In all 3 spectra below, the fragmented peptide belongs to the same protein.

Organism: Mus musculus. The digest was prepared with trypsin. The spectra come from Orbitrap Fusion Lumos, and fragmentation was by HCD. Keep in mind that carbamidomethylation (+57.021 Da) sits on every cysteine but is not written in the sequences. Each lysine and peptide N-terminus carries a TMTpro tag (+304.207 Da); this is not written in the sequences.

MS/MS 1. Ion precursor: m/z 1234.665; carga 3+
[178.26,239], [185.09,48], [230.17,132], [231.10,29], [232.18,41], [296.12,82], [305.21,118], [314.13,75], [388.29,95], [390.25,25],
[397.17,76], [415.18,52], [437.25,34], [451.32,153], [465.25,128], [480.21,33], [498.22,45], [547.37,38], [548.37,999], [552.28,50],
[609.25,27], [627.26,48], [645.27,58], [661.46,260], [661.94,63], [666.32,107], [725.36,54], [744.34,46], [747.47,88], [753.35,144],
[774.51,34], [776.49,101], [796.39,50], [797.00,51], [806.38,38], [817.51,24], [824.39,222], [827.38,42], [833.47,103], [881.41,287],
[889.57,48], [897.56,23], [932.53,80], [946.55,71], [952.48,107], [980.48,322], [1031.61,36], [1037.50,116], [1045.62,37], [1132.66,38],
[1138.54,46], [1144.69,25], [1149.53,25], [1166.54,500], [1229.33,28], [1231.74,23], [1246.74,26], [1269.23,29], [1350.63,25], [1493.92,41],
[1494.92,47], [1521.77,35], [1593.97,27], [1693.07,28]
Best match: CSNSAGVGEPSETTEVTVVGDKLDIPK
Est. probability: 0.99
Not ruled out: -
Ion assignments: {"int PS": 185.09, "int ET": 231.10, "int EPS-H2O": 296.12, "intact tag": 305.21, "int EPS": 314.13, "int PSET": 415.18, "a1": 437.25, "y1": 451.32, "b1": 465.25, "y2": 548.37, "b2": 552.28, "int PSETTE": 645.27, "y3": 661.46, "b3": 666.32, "a4": 725.36, "y8^2": 747.47, "b4": 753.35, "int KLDI": 774.51, "y4": 776.49, "a5": 796.39, "y9^2": 797.00, "b5-H2O": 806.38, "b5": 824.39, "b6": 881.41, "y5": 889.57, "a7": 952.48, "b7": 980.48, "b8": 1037.50, "a9": 1138.54, "b9-NH3": 1149.53, "b9": 1166.54, "b11": 1350.63, "y8": 1493.92, "y8+i": 1494.92}

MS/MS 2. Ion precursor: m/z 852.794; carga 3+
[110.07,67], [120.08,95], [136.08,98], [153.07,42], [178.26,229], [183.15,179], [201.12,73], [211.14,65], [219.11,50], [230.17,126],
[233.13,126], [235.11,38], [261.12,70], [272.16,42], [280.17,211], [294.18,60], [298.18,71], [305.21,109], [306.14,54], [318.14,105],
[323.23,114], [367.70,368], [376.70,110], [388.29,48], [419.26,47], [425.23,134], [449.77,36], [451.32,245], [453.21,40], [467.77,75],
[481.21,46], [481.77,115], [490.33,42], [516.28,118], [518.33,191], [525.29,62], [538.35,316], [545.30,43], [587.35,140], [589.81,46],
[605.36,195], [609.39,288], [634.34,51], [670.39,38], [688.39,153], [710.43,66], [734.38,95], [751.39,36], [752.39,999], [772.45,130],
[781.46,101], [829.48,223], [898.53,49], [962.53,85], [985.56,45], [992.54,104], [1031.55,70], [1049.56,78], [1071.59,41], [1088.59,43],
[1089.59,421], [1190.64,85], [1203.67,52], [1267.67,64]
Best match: GGVSM(ox)PLSFAVTPYGYASK
Est. probability: 0.99
Not ruled out: -
Ion assignments: {"imm F": 120.08, "imm Y": 136.08, "int PL-CO": 183.15, "int LS": 201.12, "int PL": 211.14, "int FA": 219.11, "int PY-CO": 233.13, "int SF": 235.11, "int PY": 261.12, "int AVT": 272.16, "int PLS-H2O": 280.17, "int PLS": 298.18, "intact tag": 305.21, "int SFA": 306.14, "int PYG": 318.14, "b2": 419.26, "y1": 451.32, "int PYGY": 481.21, "a3": 490.33, "int PLSFA": 516.28, "b3": 518.33, "y2": 538.35, "y7^2": 545.30, "b4-H2O": 587.35, "b4": 605.36, "y3": 609.39, "b5-CH4SO": 688.39, "b5-H2O": 734.38, "b5": 752.39, "y4": 772.45, "y5": 829.48, "b7-CH4SO": 898.53, "b7": 962.53, "b8-CH4SO": 985.56, "y6": 992.54, "b8-H2O": 1031.55, "b8": 1049.56, "y7-H2O": 1071.59, "y7": 1089.59, "y8": 1190.64, "b10-CH4SO": 1203.67, "b10": 1267.67}

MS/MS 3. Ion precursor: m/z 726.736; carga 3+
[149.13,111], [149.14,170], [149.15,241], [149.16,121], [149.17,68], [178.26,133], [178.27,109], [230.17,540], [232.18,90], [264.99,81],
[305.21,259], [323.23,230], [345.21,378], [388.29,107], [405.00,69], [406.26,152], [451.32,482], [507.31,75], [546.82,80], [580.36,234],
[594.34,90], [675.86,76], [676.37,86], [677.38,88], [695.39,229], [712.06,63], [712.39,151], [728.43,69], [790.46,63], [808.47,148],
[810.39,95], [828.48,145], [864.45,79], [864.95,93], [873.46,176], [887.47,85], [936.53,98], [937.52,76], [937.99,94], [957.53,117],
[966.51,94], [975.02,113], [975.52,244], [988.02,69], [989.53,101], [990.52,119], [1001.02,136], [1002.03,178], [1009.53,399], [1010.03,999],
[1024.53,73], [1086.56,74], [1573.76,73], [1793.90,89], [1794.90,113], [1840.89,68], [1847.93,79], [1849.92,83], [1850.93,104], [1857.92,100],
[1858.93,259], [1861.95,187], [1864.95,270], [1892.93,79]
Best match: TTSTLQREETFEK
Est. probability: 0.99
Not ruled out: -
Ion assignments: {"intact tag": 305.21, "b1": 406.26, "y1": 451.32, "b2": 507.31, "b7^2": 546.82, "y2": 580.36, "b3": 594.34, "b9^2": 675.86, "b9^2+i": 676.37, "b4-H2O": 677.38, "b4": 695.39, "b5-H2O": 790.46, "b5": 808.47, "y4": 828.48, "b12^2": 864.45, "b12^2+i": 864.95, "b6": 936.53, "y5": 957.53, "y6": 1086.56}

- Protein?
  Myomesin-1 (Myom1, Q62234).